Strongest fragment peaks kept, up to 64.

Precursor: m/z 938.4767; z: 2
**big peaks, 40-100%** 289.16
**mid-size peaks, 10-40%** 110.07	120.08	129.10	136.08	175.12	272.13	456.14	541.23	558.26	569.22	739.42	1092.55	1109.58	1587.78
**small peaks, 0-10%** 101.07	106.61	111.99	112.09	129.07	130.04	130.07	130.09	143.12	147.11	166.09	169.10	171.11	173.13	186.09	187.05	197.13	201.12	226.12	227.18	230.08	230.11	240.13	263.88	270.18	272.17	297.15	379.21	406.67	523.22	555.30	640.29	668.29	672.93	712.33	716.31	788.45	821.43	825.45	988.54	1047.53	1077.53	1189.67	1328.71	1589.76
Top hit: [-17.0265]-QDGDGIVVPAGAVRPGDNR
Match confidence: fairly high, 90%
Molecular formula: C78H126N26O28
Theoretical neutral mass: 1874.9235 Da
Error: +8.2 ppm
Matched intensity: 62%
Cleavages seen: 8 of 18
Protein's organism: Bordetella bronchiseptica
Precursor neutral mass: 1874.939 Da
Marked peaks: immonium Q 101.07 | immonium R-NH3 112.09 | AG internal 129.07 | GI-CO internal 143.12 | PA internal 169.10 | GI internal 171.11 | y1 175.12 | VP internal 197.13 | PAG internal 226.12 | DN internal 230.08 | GIV internal 270.18 | y2-NH3 272.13 | y2 289.16 | PAGA internal 297.15 | b5 456.14 | a6 541.23 | y5 558.26 | b6 569.22 | a7 640.29 | b7 668.29 | y15(2+) 739.42 | y11-NH3 1092.55 | y11 1109.58 | b17 1587.78

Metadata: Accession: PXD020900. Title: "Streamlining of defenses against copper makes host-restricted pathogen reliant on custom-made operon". The sample originates from Bordetella bronchiseptica. The sample: material: cells; medium: Stainer-Scholte medium. The enzyme used for digestion was trypsin. The data come from Q Exactive.